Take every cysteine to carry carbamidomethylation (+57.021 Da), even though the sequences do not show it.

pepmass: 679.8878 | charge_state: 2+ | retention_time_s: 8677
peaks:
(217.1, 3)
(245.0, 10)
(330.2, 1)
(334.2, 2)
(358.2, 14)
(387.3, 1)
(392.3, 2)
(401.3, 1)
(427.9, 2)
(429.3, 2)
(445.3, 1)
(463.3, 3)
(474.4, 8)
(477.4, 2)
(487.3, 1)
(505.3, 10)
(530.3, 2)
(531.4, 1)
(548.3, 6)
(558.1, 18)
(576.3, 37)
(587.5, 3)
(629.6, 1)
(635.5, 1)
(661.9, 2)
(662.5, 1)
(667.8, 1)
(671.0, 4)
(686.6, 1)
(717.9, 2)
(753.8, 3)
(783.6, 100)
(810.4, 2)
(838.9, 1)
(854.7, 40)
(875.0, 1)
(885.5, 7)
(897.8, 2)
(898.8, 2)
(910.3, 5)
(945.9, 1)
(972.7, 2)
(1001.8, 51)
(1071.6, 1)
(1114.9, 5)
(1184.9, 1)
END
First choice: DEIFAPVLSVIR (prob. 99%)
Theoretical neutral mass: 1357.7606 Da
Error: +0.4 ppm
Share of listed intensity explained: 88%
Cleavages seen: 8 of 11
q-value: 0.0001
Source protein: Malonate-semialdehyde dehydrogenase (iolA, P42412)
Position in protein: 381-392
Organism: Bacillus subtilis
Precursor neutral mass: 1357.761 Da
Assigned peaks: 217.1 a2; 245.0 b2; 358.2 b3; 387.3 y3; 392.3 y7^2; 427.9 y8^2; 474.4 y4; 487.3 b4-H2O; 505.3 b4; 548.3 a5; 558.1 y10^2; 576.3 b5; 587.5 y5; 671.0 parent-H2O^2; 783.6 y7; 854.7 y8; 885.5 b8; 972.7 b9; 1001.8 y9; 1071.6 b10; 1114.9 y10

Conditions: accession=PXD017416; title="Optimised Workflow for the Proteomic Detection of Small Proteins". The sample was sourced from Bacillus subtilis subsp. subtilis str. 168. Recorded for this sample: strain: 168 trp+; material: cells; extract: trypsin digest; method: LTQ Orbitrap Elite, CID. The peptides come from proteins digested with trypsin. Which fragmentation method? CID. Fragment masses are of low resolution, good to about 0.5 m/z.